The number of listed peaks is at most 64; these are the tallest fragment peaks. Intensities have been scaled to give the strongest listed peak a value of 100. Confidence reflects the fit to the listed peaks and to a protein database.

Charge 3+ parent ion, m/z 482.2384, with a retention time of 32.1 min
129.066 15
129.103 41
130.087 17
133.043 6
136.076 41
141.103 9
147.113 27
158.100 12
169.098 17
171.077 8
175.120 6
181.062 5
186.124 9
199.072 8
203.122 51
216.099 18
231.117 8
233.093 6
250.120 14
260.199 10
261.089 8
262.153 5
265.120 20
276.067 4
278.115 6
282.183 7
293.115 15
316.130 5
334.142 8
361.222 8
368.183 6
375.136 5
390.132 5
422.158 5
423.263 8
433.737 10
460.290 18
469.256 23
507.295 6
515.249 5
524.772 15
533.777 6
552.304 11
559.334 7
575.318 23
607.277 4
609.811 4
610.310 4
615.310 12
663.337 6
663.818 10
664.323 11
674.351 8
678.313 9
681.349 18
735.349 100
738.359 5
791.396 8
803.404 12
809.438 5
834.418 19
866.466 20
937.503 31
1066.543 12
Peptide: TNYEAGKEEYLK
Confidence in the match: 99%
Other candidates: none in contention
Molecular formula: C64H97N15O23
Mass error: +3.6 ppm
Cleavages seen: 10 of 11
Specificity: one end was not made by the enzyme
Labelled peaks: 129.103 -> y_1-H2O+, 130.087 -> y_1-NH3+, 136.076 -> imm. Y, 147.113 -> y_1+, 199.072 -> b_2-NH3+, 216.099 -> b_2+, 260.199 -> y_2+, 422.158 -> internal EEY, 423.263 -> y_3+, 433.737 -> y_7++, 469.256 -> y_8++, 524.772 -> y_9-H2O++, 533.777 -> y_9++, 552.304 -> y_4+, 615.310 -> y_10++, 663.337 -> y_5-H2O+, 663.818 -> y_11-NH3++, 664.323 -> y_5-NH3+, 681.349 -> y_5+, 809.438 -> y_6+, 866.466 -> y_7+, 937.503 -> y_8+, 1066.543 -> y_9+

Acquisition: The sample is from Zalophus californianus. Proteomics of cerebrospinal fluid from stranded California sea lions to find candidate biomarkers of domoic acid toxicosis. Animals were grouped as acute toxicosis (n=8), chronic toxicosis (n=19) or no toxicosis (n=13), with 40 post-mortem CSF samples analysed label-free. Experimental condition: material: cerebrospinal fluid; setting: stranded animals in rehabilitation, collected post-mortem. The protease used was trypsin. For these measurements the instrument was Orbitrap Fusion Lumos.